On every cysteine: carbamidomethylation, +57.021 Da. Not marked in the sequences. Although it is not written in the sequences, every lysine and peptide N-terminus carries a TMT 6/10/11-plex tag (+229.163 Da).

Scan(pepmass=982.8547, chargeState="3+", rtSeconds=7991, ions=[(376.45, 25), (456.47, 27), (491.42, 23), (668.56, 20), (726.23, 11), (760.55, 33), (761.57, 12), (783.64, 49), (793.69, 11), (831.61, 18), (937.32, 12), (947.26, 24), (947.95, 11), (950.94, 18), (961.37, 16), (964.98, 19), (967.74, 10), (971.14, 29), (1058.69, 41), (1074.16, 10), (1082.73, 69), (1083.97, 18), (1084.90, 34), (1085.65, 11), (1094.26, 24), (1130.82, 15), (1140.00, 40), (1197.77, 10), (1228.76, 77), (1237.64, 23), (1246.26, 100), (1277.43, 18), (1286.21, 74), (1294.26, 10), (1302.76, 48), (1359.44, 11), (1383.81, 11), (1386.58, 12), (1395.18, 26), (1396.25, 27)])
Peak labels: -
Putative IDs: no reliable match
Observed mass: 2945.542 Da

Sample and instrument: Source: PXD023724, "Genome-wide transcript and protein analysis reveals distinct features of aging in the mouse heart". Organism of origin: Mus musculus. Experimental condition: strain: Diversity Outbred; material: heart; mixed in run: 10 mice of ages 6, 12 and 18 months, both sexes. Proteins were cut into peptides with trypsin. Fragmentation was carried out by CID, with Orbitrap Fusion as the instrument. Fragment masses are of low resolution, good to about 0.5 m/z.